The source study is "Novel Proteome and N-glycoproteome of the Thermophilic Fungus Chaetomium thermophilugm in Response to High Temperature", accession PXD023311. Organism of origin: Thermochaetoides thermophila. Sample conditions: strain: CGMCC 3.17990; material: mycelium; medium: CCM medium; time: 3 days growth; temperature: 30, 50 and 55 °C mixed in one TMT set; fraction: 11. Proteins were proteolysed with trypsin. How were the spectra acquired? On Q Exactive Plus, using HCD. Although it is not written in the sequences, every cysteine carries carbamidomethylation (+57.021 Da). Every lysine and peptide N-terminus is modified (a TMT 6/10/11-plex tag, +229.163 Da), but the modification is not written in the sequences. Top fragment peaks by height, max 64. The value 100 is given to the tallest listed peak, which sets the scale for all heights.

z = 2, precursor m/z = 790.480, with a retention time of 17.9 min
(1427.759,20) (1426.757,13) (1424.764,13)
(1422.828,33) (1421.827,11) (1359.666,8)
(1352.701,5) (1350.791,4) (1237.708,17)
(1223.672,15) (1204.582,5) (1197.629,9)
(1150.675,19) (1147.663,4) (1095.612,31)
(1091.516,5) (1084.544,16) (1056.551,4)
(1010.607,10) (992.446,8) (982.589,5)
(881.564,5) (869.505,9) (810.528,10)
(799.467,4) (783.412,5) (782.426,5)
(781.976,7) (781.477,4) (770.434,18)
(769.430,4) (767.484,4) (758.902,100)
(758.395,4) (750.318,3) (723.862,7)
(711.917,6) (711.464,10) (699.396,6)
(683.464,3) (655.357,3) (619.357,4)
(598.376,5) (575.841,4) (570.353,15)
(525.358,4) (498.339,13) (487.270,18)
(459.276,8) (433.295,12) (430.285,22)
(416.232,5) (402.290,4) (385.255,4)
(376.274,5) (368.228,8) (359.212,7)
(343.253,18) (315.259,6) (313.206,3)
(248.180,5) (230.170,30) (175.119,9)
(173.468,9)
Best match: LSPALVAEHGK 99%
Mods: only the fixed ones | Bonds covered: 9 of 10 | Neutral mass: 1578.945 Da | Order taken from the database: P3-A4
Fragment assignments: 230.170: cleaved tag, 315.259: a1, 343.253: b1, 376.274: y1, 402.290: a2, 430.285: b2, 433.295: y2, 570.353: y3, 575.841: y9^2+, 598.376: b4, 619.357: y10^2+, 683.464: a5, 699.396: y4, 711.464: b5, 770.434: y5, 781.477: precursor-18^2+, 781.976: precursor-18^2+ 13C, 810.528: b6, 869.505: y6, 881.564: b7, 982.589: y7, 1010.607: b8, 1147.663: b9, 1150.675: y9, 1237.708: y10